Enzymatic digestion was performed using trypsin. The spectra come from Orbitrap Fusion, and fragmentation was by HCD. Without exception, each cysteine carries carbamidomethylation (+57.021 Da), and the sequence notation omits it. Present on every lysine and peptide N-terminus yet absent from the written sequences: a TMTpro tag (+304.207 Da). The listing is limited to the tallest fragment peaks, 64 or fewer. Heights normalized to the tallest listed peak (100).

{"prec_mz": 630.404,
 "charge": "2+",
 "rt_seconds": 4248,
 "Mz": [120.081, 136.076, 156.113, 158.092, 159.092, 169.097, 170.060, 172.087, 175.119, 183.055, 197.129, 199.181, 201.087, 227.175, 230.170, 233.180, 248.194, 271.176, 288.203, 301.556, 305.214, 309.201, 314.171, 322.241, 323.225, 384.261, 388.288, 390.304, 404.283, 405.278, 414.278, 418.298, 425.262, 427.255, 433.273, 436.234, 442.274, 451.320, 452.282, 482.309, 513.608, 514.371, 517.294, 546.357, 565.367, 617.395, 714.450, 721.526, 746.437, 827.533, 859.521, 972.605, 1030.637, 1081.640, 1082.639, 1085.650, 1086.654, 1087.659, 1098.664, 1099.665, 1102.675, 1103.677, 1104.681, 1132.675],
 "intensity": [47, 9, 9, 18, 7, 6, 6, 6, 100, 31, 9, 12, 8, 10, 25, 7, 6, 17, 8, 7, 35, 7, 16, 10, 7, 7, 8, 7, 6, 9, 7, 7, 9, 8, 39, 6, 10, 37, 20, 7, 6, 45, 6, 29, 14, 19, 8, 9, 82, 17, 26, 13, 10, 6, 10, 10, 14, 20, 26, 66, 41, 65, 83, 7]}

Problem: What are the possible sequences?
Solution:
#1 QLAEILLR, probability 0.99

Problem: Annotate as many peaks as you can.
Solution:
m/z 158.092: y1-17
m/z 175.119: y1
m/z 271.176: y2-17
m/z 288.203: y2
m/z 305.214: whole tag
m/z 314.171: int. LAE
m/z 384.261: y3-17
m/z 405.278: a1
m/z 427.255: int. LAEI
m/z 433.273: b1
m/z 514.371: y4
m/z 546.357: b2
m/z 617.395: b3
m/z 714.450: y6
m/z 746.437: b4
m/z 827.533: y7
m/z 859.521: b5
m/z 972.605: b6

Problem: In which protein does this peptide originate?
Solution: Tetratricopeptide repeat protein 7B (Ttc7b, A0A8I6A7F1), residues 264 to 271.

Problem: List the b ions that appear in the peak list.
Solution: b1, b2, b3, b4, b5 and b6.

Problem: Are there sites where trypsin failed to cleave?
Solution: None were missed.

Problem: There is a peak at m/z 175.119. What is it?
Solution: The annotation at m/z 175.119 is y1, which stands for the last residue (R), charge 1+.